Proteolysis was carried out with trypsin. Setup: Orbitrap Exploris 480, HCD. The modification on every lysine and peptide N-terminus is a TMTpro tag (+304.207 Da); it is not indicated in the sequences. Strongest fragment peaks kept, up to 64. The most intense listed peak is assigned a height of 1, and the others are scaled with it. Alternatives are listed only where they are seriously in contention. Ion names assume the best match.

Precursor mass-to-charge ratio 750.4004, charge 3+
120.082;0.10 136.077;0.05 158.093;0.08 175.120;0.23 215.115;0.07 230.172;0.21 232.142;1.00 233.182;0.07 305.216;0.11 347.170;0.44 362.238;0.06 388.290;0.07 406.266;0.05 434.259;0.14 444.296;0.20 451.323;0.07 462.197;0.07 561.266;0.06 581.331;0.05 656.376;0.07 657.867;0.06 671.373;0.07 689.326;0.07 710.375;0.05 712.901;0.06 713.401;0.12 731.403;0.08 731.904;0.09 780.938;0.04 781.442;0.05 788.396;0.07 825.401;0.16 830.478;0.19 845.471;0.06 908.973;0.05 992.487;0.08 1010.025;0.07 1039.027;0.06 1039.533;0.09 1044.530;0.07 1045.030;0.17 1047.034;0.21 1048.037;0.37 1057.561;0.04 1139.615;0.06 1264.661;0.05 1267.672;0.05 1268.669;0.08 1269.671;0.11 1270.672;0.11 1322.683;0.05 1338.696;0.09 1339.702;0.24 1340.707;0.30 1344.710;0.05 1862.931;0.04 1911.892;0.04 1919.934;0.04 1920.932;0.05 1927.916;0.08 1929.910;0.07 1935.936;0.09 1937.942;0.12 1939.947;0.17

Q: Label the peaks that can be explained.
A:
y2+	232.14
y3+	347.17
y1+	175.12
b4+	825.40
b1+	434.26
intact tag	305.22
immonium F	120.08
b7++ iso1	731.90
y9+	992.49
b7++	731.40
y1-NH3+	158.09
y6+	689.33
y2-NH3+	215.12
y7+	788.40
y4+	462.20
b6++	657.87
y5+	561.27
y10++	712.90
b3+	710.38
b2+	581.33
a1+	406.27
b8++ iso1	781.44
b8++	780.94

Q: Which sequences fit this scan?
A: EFEDKGFVQVDDGR, probability 99%

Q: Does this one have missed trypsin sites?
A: The missed-cleavage count is 1, with no cut after K5.

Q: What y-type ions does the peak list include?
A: y1, y2, y3, y4, y5, y6, y7, y9 and y10.

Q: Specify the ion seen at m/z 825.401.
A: Ion: b4+. m/z: 825.401. Corresponds to the first 4 residues (EFED), charge 1+.